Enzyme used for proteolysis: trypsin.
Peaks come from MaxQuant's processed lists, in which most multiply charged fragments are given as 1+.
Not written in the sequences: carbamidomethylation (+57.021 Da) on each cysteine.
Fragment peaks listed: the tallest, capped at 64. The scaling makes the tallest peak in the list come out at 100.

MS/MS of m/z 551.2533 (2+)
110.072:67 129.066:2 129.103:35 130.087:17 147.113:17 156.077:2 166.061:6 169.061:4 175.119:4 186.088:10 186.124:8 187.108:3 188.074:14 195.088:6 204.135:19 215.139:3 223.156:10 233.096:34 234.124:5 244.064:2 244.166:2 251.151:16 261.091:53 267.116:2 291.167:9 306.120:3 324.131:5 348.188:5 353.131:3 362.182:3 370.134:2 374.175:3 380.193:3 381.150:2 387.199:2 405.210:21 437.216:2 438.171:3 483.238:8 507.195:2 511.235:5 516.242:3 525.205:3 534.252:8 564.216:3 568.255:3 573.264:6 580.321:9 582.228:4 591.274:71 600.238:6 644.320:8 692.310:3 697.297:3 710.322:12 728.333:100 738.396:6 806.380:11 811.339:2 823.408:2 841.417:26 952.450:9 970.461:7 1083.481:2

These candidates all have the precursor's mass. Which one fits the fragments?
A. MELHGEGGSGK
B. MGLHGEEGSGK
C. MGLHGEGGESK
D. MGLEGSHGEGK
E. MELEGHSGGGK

Answer A: MELHGEGGSGK. The b and y ions that match come to 16 for A, 6 for B, 2 for C, 3 for D and 9 for E.

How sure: 0.99
Ion assignments: 728.333 is y8; 591.274 is y7; 110.072 is imm(H); 261.091 is b2; 129.103 is y1-H2O; 233.096 is a2; 841.417 is y9; 405.210 is y5; 204.135 is y2; 147.113 is y1; 130.087 is y1-NH3; 251.151 is int(LH); 710.322 is y8-H2O; 223.156 is int(LH-CO); 952.450 is y10-H2O; 291.167 is y3; 534.252 is y6; 483.238 is a4; 186.124 is y2-H2O; 970.461 is y10; 195.088 is int(HG); 573.264 is y7-H2O; 511.235 is b4; 348.188 is y4; 324.131 is int(HGE); 516.242 is y6-H2O; 697.297 is b6; 568.255 is b5; 374.175 is b3; 362.182 is int(ELH-H2O); 380.193 is int(ELH); 306.120 is int(HGE-H2O); 187.108 is y2-NH3; 823.408 is y9-H2O; 811.339 is b8; 437.216 is int(ELHG); 387.199 is y5-H2O; 381.150 is int(HGEG)